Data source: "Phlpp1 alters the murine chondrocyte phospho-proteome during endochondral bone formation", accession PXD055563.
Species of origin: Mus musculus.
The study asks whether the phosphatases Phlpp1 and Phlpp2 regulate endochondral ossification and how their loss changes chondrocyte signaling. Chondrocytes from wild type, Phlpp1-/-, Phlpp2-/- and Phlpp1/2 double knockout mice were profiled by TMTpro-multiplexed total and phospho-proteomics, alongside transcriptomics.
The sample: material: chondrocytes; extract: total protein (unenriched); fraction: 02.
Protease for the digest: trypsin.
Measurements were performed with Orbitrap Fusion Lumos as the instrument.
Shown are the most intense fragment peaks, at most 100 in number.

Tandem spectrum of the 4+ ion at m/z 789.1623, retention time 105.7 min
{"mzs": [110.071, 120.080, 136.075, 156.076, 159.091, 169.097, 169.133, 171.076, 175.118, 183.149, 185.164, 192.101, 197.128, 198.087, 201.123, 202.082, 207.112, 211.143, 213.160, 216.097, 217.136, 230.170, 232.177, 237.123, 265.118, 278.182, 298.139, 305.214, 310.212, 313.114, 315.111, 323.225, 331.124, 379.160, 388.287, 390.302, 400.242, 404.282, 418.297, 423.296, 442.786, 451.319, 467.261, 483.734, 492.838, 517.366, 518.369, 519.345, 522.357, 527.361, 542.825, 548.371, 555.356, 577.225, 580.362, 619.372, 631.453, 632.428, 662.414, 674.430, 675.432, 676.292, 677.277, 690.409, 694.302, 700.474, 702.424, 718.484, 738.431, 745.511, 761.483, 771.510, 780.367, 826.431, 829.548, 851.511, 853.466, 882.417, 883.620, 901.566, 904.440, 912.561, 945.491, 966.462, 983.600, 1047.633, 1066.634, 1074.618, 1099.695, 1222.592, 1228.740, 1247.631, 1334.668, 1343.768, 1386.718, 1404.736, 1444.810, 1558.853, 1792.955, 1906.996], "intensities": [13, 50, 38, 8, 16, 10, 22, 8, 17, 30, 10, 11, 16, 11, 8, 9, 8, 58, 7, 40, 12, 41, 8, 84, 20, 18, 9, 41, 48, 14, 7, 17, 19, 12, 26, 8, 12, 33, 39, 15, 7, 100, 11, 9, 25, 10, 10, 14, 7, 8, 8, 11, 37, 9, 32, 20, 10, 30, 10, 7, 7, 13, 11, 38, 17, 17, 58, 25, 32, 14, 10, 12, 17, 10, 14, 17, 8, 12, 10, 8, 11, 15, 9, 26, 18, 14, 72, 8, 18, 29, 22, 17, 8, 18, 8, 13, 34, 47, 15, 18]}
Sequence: TYNTDVPLVLMNSFNTDEDTK(tmtpro)K(tmtpro) (99%)
Cleavages seen: 15 of 21
Precursor neutral mass: 3152.620 Da
Residues the ladder does not order: T1-Y2, T4-V6, P7-L8, V9-M11
Peak identities:
120.080: F immonium
136.075: Y immonium
237.123: a2
265.118: b2
305.214: tag ion
310.212: VPL internal
313.114: NTD-H2O internal
331.124: NTD internal
379.160: b3
423.296: PLVL internal
451.319: y1
492.838: y3++
577.225: b5-H2O
676.292: b6-H2O
677.277: b6-NH3
694.302: b6
853.466: y9++
883.620: y2
904.440: b8
945.491: y11-NH3++
1099.695: y4
1228.740: y5
1247.631: b11
1343.768: y6
1444.810: y7
1558.853: y8
1792.955: y10
1906.996: y11